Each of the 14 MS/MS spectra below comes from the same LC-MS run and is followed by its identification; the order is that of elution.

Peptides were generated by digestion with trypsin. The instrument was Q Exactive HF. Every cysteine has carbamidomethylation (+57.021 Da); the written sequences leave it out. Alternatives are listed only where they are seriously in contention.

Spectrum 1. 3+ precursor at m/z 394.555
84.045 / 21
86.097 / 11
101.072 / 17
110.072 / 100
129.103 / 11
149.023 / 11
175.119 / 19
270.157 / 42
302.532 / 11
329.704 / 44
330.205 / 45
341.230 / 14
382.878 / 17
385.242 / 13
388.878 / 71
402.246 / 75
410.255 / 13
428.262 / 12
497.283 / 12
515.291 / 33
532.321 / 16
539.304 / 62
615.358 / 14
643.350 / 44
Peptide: RALSSQHQVR (0.99)
Stretches of unproven order: R1-L3, Q8-V9
Assigned peaks:
84.045 / 21 (Q-NH3 immonium)
86.097 / 11 (L/I immonium)
101.072 / 17 (Q immonium)
110.072 / 100 (H immonium)
129.103 / 11 (?)
149.023 / 11 (?)
175.119 / 19 (y1)
270.157 / 42 (y4++)
302.532 / 11 (?)
329.704 / 44 (?)
330.205 / 45 (?)
341.230 / 14 (b3)
382.878 / 17 (?)
385.242 / 13 (?)
388.878 / 71 (precursor-NH3+++)
402.246 / 75 (y3)
410.255 / 13 (b4-H2O)
428.262 / 12 (b4)
497.283 / 12 (b5-H2O)
515.291 / 33 (b5)
532.321 / 16 (?)
539.304 / 62 (y4)
615.358 / 14 (a6)
643.350 / 44 (b6)

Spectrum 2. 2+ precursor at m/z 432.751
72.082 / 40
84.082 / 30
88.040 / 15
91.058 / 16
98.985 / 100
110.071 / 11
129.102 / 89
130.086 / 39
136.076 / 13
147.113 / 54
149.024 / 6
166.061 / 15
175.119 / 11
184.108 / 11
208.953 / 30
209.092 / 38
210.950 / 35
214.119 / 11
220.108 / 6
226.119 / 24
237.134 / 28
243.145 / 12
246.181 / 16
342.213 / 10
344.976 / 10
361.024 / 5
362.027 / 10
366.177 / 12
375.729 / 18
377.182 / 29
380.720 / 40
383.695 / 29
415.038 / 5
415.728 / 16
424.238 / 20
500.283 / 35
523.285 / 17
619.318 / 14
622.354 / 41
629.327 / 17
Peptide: NKVNYVK (0.99)
Stretches of unproven order: N4-Y5
Assigned peaks:
72.082 / 40 (V immonium)
84.082 / 30 (K-NH3 immonium)
88.040 / 15 (?)
91.058 / 16 (?)
98.985 / 100 (?)
110.071 / 11 (?)
129.102 / 89 (y1-H2O)
130.086 / 39 (y1-NH3)
136.076 / 13 (Y immonium)
147.113 / 54 (y1)
149.024 / 6 (?)
166.061 / 15 (?)
175.119 / 11 (?)
184.108 / 11 (?)
208.953 / 30 (?)
209.092 / 38 (?)
210.950 / 35 (?)
214.119 / 11 (?)
220.108 / 6 (?)
226.119 / 24 (b2-NH3)
237.134 / 28 (?)
243.145 / 12 (b2)
246.181 / 16 (y2)
342.213 / 10 (b3)
344.976 / 10 (?)
361.024 / 5 (?)
362.027 / 10 (?)
366.177 / 12 (?)
375.729 / 18 (y6++)
377.182 / 29 (int(VNY))
380.720 / 40 (?)
383.695 / 29 (?)
415.038 / 5 (?)
415.728 / 16 (?)
424.238 / 20 (precursor-NH3++)
500.283 / 35 (?)
523.285 / 17 (y4)
619.318 / 14 (b5)
622.354 / 41 (y5)
629.327 / 17 (?)

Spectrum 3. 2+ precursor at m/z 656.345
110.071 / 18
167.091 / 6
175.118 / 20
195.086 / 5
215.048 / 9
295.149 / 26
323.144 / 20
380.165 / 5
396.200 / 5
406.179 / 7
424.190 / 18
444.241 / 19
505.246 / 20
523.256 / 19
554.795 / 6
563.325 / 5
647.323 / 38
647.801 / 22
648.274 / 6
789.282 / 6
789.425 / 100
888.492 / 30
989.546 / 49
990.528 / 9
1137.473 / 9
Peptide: GAGHTVPEYKPR (0.90)
Stretches of unproven order: G1-H4, P7-E8, Y9-P11
Assigned peaks:
110.071 / 18 (H immonium)
167.091 / 6 (int(GH-CO))
175.118 / 20 (y1)
195.086 / 5 (int(GH))
215.048 / 9 (?)
295.149 / 26 (a4)
323.144 / 20 (b4)
380.165 / 5 (?)
396.200 / 5 (?)
406.179 / 7 (b5-H2O)
424.190 / 18 (b5)
444.241 / 19 (?)
505.246 / 20 (b6-H2O)
523.256 / 19 (b6)
554.795 / 6 (y9-H2O++)
563.325 / 5 (y4)
647.323 / 38 (precursor-H2O++)
647.801 / 22 (?)
648.274 / 6 (?)
789.282 / 6 (?)
789.425 / 100 (y6)
888.492 / 30 (y7)
989.546 / 49 (y8)
990.528 / 9 (?)
1137.473 / 9 (?)

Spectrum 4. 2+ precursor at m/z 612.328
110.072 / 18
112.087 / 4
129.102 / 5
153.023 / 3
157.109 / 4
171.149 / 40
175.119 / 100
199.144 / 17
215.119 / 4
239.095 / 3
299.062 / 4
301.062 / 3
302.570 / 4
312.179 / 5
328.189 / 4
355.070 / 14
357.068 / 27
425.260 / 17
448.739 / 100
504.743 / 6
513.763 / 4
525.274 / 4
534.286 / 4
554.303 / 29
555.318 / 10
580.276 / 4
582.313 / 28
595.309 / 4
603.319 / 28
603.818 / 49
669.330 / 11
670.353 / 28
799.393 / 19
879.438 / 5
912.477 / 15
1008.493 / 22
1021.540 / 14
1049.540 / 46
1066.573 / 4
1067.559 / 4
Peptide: VVEARDELHR (0.99)
Stretches of unproven order: A4-R5
Assigned peaks:
110.072 / 18 (H immonium)
112.087 / 4 (R-NH3 immonium)
129.102 / 5 (?)
153.023 / 3 (?)
157.109 / 4 (y1-H2O)
171.149 / 40 (a2)
175.119 / 100 (y1)
199.144 / 17 (b2)
215.119 / 4 (?)
239.095 / 3 (?)
299.062 / 4 (?)
301.062 / 3 (?)
302.570 / 4 (?)
312.179 / 5 (y2)
328.189 / 4 (b3)
355.070 / 14 (?)
357.068 / 27 (?)
425.260 / 17 (y3)
448.739 / 100 (y7++)
504.743 / 6 (y8-NH3++)
513.763 / 4 (?)
525.274 / 4 (b9++)
534.286 / 4 (?)
554.303 / 29 (y4)
555.318 / 10 (b5)
580.276 / 4 (?)
582.313 / 28 (?)
595.309 / 4 (?)
603.319 / 28 (precursor-H2O++)
603.818 / 49 (precursor-NH3++)
669.330 / 11 (y5)
670.353 / 28 (b6)
799.393 / 19 (b7)
879.438 / 5 (y7-NH3)
912.477 / 15 (b8)
1008.493 / 22 (y8-NH3)
1021.540 / 14 (a9)
1049.540 / 46 (b9)
1066.573 / 4 (?)
1067.559 / 4 (?)

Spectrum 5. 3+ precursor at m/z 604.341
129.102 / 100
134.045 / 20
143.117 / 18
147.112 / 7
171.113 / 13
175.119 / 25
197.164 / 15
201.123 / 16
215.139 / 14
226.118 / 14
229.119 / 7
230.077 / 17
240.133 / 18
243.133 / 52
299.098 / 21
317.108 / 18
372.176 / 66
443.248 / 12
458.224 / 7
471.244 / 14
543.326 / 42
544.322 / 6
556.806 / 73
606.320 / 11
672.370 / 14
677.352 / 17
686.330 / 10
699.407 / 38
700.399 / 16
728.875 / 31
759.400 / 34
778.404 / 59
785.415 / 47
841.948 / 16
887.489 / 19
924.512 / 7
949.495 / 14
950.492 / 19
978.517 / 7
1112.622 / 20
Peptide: KLIGATDPQKSEPGTIR (0.99)
Stretches of unproven order: G4-D7, P8-Q9, P13-I16
Assigned peaks:
129.102 / 100 (?)
134.045 / 20 (?)
143.117 / 18 (?)
147.112 / 7 (?)
171.113 / 13 (?)
175.119 / 25 (y1)
197.164 / 15 (?)
201.123 / 16 (?)
215.139 / 14 (?)
226.118 / 14 (?)
229.119 / 7 (?)
230.077 / 17 (?)
240.133 / 18 (?)
243.133 / 52 (?)
299.098 / 21 (?)
317.108 / 18 (?)
372.176 / 66 (?)
443.248 / 12 (?)
458.224 / 7 (?)
471.244 / 14 (?)
543.326 / 42 (y5)
544.322 / 6 (?)
556.806 / 73 (y10++)
606.320 / 11 (?)
672.370 / 14 (y6)
677.352 / 17 (?)
686.330 / 10 (?)
699.407 / 38 (b7)
700.399 / 16 (?)
728.875 / 31 (y14++)
759.400 / 34 (y7)
778.404 / 59 (?)
785.415 / 47 (y15++)
841.948 / 16 (y16++)
887.489 / 19 (y8)
924.512 / 7 (b9)
949.495 / 14 (?)
950.492 / 19 (?)
978.517 / 7 (?)
1112.622 / 20 (y10)

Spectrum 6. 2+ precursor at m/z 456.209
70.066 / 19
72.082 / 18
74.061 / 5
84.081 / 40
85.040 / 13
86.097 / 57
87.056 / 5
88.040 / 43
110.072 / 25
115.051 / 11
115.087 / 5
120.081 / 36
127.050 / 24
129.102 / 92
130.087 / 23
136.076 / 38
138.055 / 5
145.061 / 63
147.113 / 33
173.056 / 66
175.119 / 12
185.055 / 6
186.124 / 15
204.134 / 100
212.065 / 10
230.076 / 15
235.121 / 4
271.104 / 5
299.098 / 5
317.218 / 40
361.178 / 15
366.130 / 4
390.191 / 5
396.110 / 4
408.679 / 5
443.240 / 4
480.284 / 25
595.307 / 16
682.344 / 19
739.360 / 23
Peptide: DGGSDYLGK (0.99)
Stretches of unproven order: D1-G2
Assigned peaks:
70.066 / 19 (?)
72.082 / 18 (?)
74.061 / 5 (?)
84.081 / 40 (K-NH3 immonium)
85.040 / 13 (?)
86.097 / 57 (L/I immonium)
87.056 / 5 (int(GG-CO))
88.040 / 43 (a1)
110.072 / 25 (?)
115.051 / 11 (int(GG))
115.087 / 5 (?)
120.081 / 36 (?)
127.050 / 24 (?)
129.102 / 92 (y1-H2O)
130.087 / 23 (y1-NH3)
136.076 / 38 (Y immonium)
138.055 / 5 (?)
145.061 / 63 (a2)
147.113 / 33 (y1)
173.056 / 66 (b2)
175.119 / 12 (?)
185.055 / 6 (?)
186.124 / 15 (y2-H2O)
204.134 / 100 (y2)
212.065 / 10 (b3-H2O)
230.076 / 15 (b3)
235.121 / 4 (?)
271.104 / 5 (?)
299.098 / 5 (b4-H2O)
317.218 / 40 (y3)
361.178 / 15 (y7-H2O++)
366.130 / 4 (int(SDY))
390.191 / 5 (?)
396.110 / 4 (?)
408.679 / 5 (?)
443.240 / 4 (?)
480.284 / 25 (y4)
595.307 / 16 (y5)
682.344 / 19 (y6)
739.360 / 23 (y7)

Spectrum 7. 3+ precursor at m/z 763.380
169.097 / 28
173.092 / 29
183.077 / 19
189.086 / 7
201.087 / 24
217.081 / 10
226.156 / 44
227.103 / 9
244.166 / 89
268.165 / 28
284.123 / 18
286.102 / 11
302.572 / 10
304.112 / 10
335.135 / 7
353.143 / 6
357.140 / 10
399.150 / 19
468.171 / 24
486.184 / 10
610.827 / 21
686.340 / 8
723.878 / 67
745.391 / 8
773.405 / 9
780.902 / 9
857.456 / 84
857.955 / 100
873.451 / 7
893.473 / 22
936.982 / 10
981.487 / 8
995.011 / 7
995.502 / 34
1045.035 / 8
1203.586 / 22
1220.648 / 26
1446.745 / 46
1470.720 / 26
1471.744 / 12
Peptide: EATDSAPAVPEPKPEPEAEVPK (0.90)
Stretches of unproven order: E1-A2, T3-A6, P7-A8, P10-E11, P12-K13, P14-V20, P21-K22
Assigned peaks:
169.097 / 28 (int(AP))
173.092 / 29 (a2)
183.077 / 19 (b2-H2O)
189.086 / 7 (int(TD-CO))
201.087 / 24 (b2)
217.081 / 10 (int(TD))
226.156 / 44 (y2-H2O)
227.103 / 9 (int(PE))
244.166 / 89 (y2)
268.165 / 28 (int(PAV))
284.123 / 18 (b3-H2O)
286.102 / 11 (int(TDS-H2O))
302.572 / 10 (?)
304.112 / 10 (int(TDS))
335.135 / 7 (?)
353.143 / 6 (?)
357.140 / 10 (?)
399.150 / 19 (b4-H2O)
468.171 / 24 (?)
486.184 / 10 (b5-H2O)
610.827 / 21 (y11++)
686.340 / 8 (?)
723.878 / 67 (y13++)
745.391 / 8 (?)
773.405 / 9 (y14++)
780.902 / 9 (?)
857.456 / 84 (y16++)
857.955 / 100 (y16++ isotope)
873.451 / 7 (?)
893.473 / 22 (?)
936.982 / 10 (?)
981.487 / 8 (?)
995.011 / 7 (?)
995.502 / 34 (y9)
1045.035 / 8 (?)
1203.586 / 22 (?)
1220.648 / 26 (y11)
1446.745 / 46 (y13)
1470.720 / 26 (?)
1471.744 / 12 (?)

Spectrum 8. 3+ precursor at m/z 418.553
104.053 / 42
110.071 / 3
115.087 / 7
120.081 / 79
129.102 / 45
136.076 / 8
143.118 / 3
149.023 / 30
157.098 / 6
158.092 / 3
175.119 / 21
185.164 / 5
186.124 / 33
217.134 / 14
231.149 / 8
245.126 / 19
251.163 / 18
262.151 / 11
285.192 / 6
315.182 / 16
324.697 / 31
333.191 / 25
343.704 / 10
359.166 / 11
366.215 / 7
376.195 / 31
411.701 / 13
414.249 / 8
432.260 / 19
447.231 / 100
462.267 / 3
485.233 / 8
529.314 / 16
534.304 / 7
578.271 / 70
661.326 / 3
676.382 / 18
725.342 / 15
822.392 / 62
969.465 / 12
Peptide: VGKFPFMANSR (0.99)
Stretches of unproven order: V1-G2
Assigned peaks:
104.053 / 42 (M immonium)
110.071 / 3 (?)
115.087 / 7 (?)
120.081 / 79 (F immonium)
129.102 / 45 (a2)
136.076 / 8 (?)
143.118 / 3 (?)
149.023 / 30 (?)
157.098 / 6 (b2)
158.092 / 3 (y1-NH3)
175.119 / 21 (y1)
185.164 / 5 (?)
186.124 / 33 (int(GK))
217.134 / 14 (?)
231.149 / 8 (?)
245.126 / 19 (y2-NH3)
251.163 / 18 (?)
262.151 / 11 (y2)
285.192 / 6 (b3)
315.182 / 16 (?)
324.697 / 31 (?)
333.191 / 25 (int(GKF))
343.704 / 10 (?)
359.166 / 11 (y3-NH3)
366.215 / 7 (?)
376.195 / 31 (y3)
411.701 / 13 (y7++)
414.249 / 8 (b4-H2O)
432.260 / 19 (b4)
447.231 / 100 (y4)
462.267 / 3 (?)
485.233 / 8 (y8++)
529.314 / 16 (b5)
534.304 / 7 (?)
578.271 / 70 (y5)
661.326 / 3 (?)
676.382 / 18 (b6)
725.342 / 15 (y6)
822.392 / 62 (y7)
969.465 / 12 (y8)

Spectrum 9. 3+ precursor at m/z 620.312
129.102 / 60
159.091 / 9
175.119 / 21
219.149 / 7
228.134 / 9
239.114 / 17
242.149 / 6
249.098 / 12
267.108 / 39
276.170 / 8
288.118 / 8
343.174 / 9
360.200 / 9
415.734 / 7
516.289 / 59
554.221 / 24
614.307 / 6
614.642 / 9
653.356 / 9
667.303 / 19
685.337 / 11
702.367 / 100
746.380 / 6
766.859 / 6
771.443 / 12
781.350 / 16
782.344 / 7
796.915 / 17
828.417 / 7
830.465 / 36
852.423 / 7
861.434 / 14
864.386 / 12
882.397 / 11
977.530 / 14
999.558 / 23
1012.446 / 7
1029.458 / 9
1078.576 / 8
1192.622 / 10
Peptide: HETADINTFKWGVANR (0.99)
Stretches of unproven order: A4-D5, G12-V13, A14-N15
Assigned peaks:
129.102 / 60 (?)
159.091 / 9 (W immonium)
175.119 / 21 (y1)
219.149 / 7 (?)
228.134 / 9 (int(IN))
239.114 / 17 (a2)
242.149 / 6 (?)
249.098 / 12 (b2-H2O)
267.108 / 39 (b2)
276.170 / 8 (int(FK))
288.118 / 8 (int(TAD))
343.174 / 9 (y3-NH3)
360.200 / 9 (y3)
415.734 / 7 (y7++)
516.289 / 59 (y5)
554.221 / 24 (b5)
614.307 / 6 (precursor-H2O+++)
614.642 / 9 (precursor-NH3+++)
653.356 / 9 (y11++)
667.303 / 19 (b6)
685.337 / 11 (y6-NH3)
702.367 / 100 (y6)
746.380 / 6 (y13++)
766.859 / 6 (?)
771.443 / 12 (?)
781.350 / 16 (b7)
782.344 / 7 (?)
796.915 / 17 (y14++)
828.417 / 7 (?)
830.465 / 36 (y7)
852.423 / 7 (y15-H2O++)
861.434 / 14 (y15++)
864.386 / 12 (b8-H2O)
882.397 / 11 (b8)
977.530 / 14 (y8)
999.558 / 23 (?)
1012.446 / 7 (b9-NH3)
1029.458 / 9 (b9)
1078.576 / 8 (y9)
1192.622 / 10 (y10)

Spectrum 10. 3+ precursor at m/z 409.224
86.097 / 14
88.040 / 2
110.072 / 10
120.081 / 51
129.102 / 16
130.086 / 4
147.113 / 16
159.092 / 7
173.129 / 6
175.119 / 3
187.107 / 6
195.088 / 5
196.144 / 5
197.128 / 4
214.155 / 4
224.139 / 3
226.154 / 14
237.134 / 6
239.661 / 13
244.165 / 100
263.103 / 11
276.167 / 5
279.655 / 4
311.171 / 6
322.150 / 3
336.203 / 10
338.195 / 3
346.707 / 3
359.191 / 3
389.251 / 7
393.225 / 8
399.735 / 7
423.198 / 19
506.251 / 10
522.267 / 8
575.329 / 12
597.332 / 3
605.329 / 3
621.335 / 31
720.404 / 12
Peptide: VVHGIDVFDPK (0.99)
Stretches of unproven order: V1-H3, I5-D6
Assigned peaks:
86.097 / 14 (L/I immonium)
88.040 / 2 (D immonium)
110.072 / 10 (H immonium)
120.081 / 51 (F immonium)
129.102 / 16 (y1-H2O)
130.086 / 4 (y1-NH3)
147.113 / 16 (y1)
159.092 / 7 (?)
173.129 / 6 (?)
175.119 / 3 (?)
187.107 / 6 (?)
195.088 / 5 (int(HG))
196.144 / 5 (?)
197.128 / 4 (?)
214.155 / 4 (?)
224.139 / 3 (?)
226.154 / 14 (y2-H2O)
237.134 / 6 (int(VH))
239.661 / 13 (?)
244.165 / 100 (y2)
263.103 / 11 (int(FD))
276.167 / 5 (?)
279.655 / 4 (?)
311.171 / 6 (b6++)
322.150 / 3 (?)
336.203 / 10 (b3)
338.195 / 3 (?)
346.707 / 3 (?)
359.191 / 3 (y3)
389.251 / 7 (?)
393.225 / 8 (b4)
399.735 / 7 (?)
423.198 / 19 (int(HGID))
506.251 / 10 (?)
522.267 / 8 (?)
575.329 / 12 (?)
597.332 / 3 (?)
605.329 / 3 (y5)
621.335 / 31 (b6)
720.404 / 12 (b7)

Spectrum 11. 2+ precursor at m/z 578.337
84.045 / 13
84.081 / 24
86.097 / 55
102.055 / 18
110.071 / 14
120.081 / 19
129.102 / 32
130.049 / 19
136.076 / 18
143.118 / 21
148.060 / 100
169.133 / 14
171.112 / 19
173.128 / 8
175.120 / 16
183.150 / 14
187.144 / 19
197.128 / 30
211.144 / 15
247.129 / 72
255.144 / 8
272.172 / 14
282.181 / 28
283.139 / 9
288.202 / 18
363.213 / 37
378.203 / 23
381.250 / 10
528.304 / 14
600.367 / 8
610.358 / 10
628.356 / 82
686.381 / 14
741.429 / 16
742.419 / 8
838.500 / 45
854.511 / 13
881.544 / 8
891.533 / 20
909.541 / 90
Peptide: KLAESVPLAVE (0.99)
Stretches of unproven order: K1-V6
Assigned peaks:
84.045 / 13 (E-H2O immonium)
84.081 / 24 (K-NH3 immonium)
86.097 / 55 (L/I immonium)
102.055 / 18 (E immonium)
110.071 / 14 (?)
120.081 / 19 (?)
129.102 / 32 (?)
130.049 / 19 (y1-H2O)
136.076 / 18 (?)
143.118 / 21 (int(AV-CO))
148.060 / 100 (y1)
169.133 / 14 (int(VP-CO))
171.112 / 19 (int(AV))
173.128 / 8 (?)
175.120 / 16 (?)
183.150 / 14 (int(PL-CO))
187.144 / 19 (?)
197.128 / 30 (int(VP))
211.144 / 15 (int(PL))
247.129 / 72 (y2)
255.144 / 8 (?)
272.172 / 14 (?)
282.181 / 28 (int(PLA))
283.139 / 9 (?)
288.202 / 18 (?)
363.213 / 37 (b7++)
378.203 / 23 (?)
381.250 / 10 (int(VPLA))
528.304 / 14 (y5)
600.367 / 8 (?)
610.358 / 10 (b6-H2O)
628.356 / 82 (?)
686.381 / 14 (?)
741.429 / 16 (?)
742.419 / 8 (?)
838.500 / 45 (b8)
854.511 / 13 (?)
881.544 / 8 (a9)
891.533 / 20 (b9-H2O)
909.541 / 90 (b9)

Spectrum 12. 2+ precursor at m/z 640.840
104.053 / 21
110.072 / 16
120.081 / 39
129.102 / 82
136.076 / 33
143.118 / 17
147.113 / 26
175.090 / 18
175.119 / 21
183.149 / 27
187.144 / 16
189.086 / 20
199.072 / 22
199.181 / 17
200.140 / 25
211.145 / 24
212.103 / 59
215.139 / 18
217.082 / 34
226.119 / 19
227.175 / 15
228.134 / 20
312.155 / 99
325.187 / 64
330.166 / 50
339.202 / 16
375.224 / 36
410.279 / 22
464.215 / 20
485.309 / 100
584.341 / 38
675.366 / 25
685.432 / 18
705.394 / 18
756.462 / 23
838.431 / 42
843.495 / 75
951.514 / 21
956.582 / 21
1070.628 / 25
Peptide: DTLLYSNVKLD (0.99)
Stretches of unproven order: D1-T2, S6-V8, K9-D11
Assigned peaks:
104.053 / 21 (?)
110.072 / 16 (?)
120.081 / 39 (?)
129.102 / 82 (?)
136.076 / 33 (Y immonium)
143.118 / 17 (?)
147.113 / 26 (?)
175.090 / 18 (?)
175.119 / 21 (?)
183.149 / 27 (?)
187.144 / 16 (?)
189.086 / 20 (a2)
199.072 / 22 (b2-H2O)
199.181 / 17 (?)
200.140 / 25 (?)
211.145 / 24 (?)
212.103 / 59 (?)
215.139 / 18 (?)
217.082 / 34 (b2)
226.119 / 19 (?)
227.175 / 15 (?)
228.134 / 20 (?)
312.155 / 99 (b3-H2O)
325.187 / 64 (?)
330.166 / 50 (b3)
339.202 / 16 (?)
375.224 / 36 (y3)
410.279 / 22 (?)
464.215 / 20 (int(YSNV))
485.309 / 100 (?)
584.341 / 38 (?)
675.366 / 25 (y6)
685.432 / 18 (?)
705.394 / 18 (?)
756.462 / 23 (?)
838.431 / 42 (y7)
843.495 / 75 (?)
951.514 / 21 (y8)
956.582 / 21 (?)
1070.628 / 25 (?)
Probably co-isolated: LPNISASIPQLK [z=2] - y1 147.113, b2 211.145, b3 325.187, y4 485.309, y7 756.462, y8 843.495, y9 956.582

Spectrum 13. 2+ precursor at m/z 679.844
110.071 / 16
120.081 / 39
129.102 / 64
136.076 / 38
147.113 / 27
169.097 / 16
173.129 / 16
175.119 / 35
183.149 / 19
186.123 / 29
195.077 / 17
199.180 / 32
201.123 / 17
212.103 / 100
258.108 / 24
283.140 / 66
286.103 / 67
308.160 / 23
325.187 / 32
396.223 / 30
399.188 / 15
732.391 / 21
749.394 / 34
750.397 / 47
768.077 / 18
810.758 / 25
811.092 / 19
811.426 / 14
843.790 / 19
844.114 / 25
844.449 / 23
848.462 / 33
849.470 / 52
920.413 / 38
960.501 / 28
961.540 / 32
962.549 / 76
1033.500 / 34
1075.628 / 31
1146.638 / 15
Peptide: (+42.01)-GDAIDLSGDGGVLK (0.90)
Stretches of unproven order: G1-A3, D5-L6, S7-L13
Assigned peaks:
110.071 / 16 (?)
120.081 / 39 (?)
129.102 / 64 (y1-H2O)
136.076 / 38 (?)
147.113 / 27 (y1)
169.097 / 16 (?)
173.129 / 16 (?)
175.119 / 35 (?)
183.149 / 19 (?)
186.123 / 29 (?)
195.077 / 17 (?)
199.180 / 32 (?)
201.123 / 17 (?)
212.103 / 100 (?)
258.108 / 24 (a3)
283.140 / 66 (?)
286.103 / 67 (b3)
308.160 / 23 (?)
325.187 / 32 (?)
396.223 / 30 (?)
399.188 / 15 (b4)
732.391 / 21 (y8)
749.394 / 34 (?)
750.397 / 47 (?)
768.077 / 18 (?)
810.758 / 25 (?)
811.092 / 19 (?)
811.426 / 14 (?)
843.790 / 19 (?)
844.114 / 25 (?)
844.449 / 23 (?)
848.462 / 33 (?)
849.470 / 52 (?)
920.413 / 38 (?)
960.501 / 28 (y10)
961.540 / 32 (?)
962.549 / 76 (?)
1033.500 / 34 (?)
1075.628 / 31 (?)
1146.638 / 15 (?)

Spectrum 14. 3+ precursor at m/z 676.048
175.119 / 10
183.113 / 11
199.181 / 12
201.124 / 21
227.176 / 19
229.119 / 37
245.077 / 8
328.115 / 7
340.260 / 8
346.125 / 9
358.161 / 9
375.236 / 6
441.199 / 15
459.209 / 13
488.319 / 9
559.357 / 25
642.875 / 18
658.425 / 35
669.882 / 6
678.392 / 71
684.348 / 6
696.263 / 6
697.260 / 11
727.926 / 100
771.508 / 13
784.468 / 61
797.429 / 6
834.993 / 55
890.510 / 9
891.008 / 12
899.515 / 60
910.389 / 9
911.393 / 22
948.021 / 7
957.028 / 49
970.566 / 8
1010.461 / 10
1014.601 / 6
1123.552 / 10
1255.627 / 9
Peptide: LDETLVANRNEIVALLSR (0.99)
Stretches of unproven order: N8-R9, N10-E11, L16-S17
Assigned peaks:
175.119 / 10 (y1)
183.113 / 11 (?)
199.181 / 12 (int(LL-CO))
201.124 / 21 (a2)
227.176 / 19 (int(LL))
229.119 / 37 (b2)
245.077 / 8 (int(DE))
328.115 / 7 (int(DET-H2O))
340.260 / 8 (?)
346.125 / 9 (int(DET))
358.161 / 9 (b3)
375.236 / 6 (y3)
441.199 / 15 (b4-H2O)
459.209 / 13 (b4)
488.319 / 9 (y4)
559.357 / 25 (y5)
642.875 / 18 (y11++)
658.425 / 35 (y6)
669.882 / 6 (y12-NH3++)
678.392 / 71 (y12++)
684.348 / 6 (?)
696.263 / 6 (?)
697.260 / 11 (?)
727.926 / 100 (y13++)
771.508 / 13 (y7)
784.468 / 61 (y14++)
797.429 / 6 (?)
834.993 / 55 (y15++)
890.510 / 9 (y16-H2O++)
891.008 / 12 (y16-NH3++)
899.515 / 60 (y16++)
910.389 / 9 (?)
911.393 / 22 (?)
948.021 / 7 (y17-H2O++)
957.028 / 49 (y17++)
970.566 / 8 (?)
1010.461 / 10 (?)
1014.601 / 6 (y9)
1123.552 / 10 (?)
1255.627 / 9 (b11)